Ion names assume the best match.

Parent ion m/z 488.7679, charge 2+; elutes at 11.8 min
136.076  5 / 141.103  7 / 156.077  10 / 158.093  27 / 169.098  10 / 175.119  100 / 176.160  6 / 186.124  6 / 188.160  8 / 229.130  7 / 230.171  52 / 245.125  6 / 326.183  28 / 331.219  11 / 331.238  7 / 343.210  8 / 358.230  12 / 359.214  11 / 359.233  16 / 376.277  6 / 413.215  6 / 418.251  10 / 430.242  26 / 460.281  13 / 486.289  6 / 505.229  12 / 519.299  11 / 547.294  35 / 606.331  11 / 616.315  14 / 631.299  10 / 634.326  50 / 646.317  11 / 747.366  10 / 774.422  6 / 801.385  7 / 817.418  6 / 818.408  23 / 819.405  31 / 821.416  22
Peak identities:
m/z 175.119: y1 +R
m/z 343.210: y3 +PA
m/z 430.242: y4 +S
m/z 646.317: y6 +SE
m/z 331.219: b1 +[TMT6plex]-T
m/z 418.251: b2 +S
m/z 547.294: b3 +E
m/z 634.326: b4 +S
m/z 158.093: y1-NH3
m/z 229.130: y2-NH3
m/z 326.183: y3-NH3
m/z 413.215: y4-NH3
m/z 616.315: b4-H2O
m/z 519.299: a3
m/z 606.331: a4
m/z 141.103: PA-CO internal
m/z 169.098: PA internal
m/z 230.171: cleaved tag
Match: [TMT6plex]-TSESPAR [confident, 99%]
Modified residues: a TMT 6/10/11-plex tag on the N-terminus | Formula: C37[13C]4H70N11[15N]O15 | Monoisotopic mass: 975.5188 Da | Precursor error: +2.5 ppm | Matched intensity: 64% | Protein match: Cytoplasmic dynein 1 light intermediate chain 2 (Dync1li2, Q6PDL0) | Position in protein: 380-386 | Species: Mus musculus | Measured neutral mass: 975.521 Da | Residues the ladder does not order: P5-A6

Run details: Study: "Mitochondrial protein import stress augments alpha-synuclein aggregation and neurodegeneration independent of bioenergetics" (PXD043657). Organism: Mus musculus. The sample: material: spinal cord, Triton X-100 insoluble fraction; extract: 0.5% Triton X-100 insoluble fraction. Enzymatic digestion was performed using trypsin. Run on Orbitrap Fusion Lumos.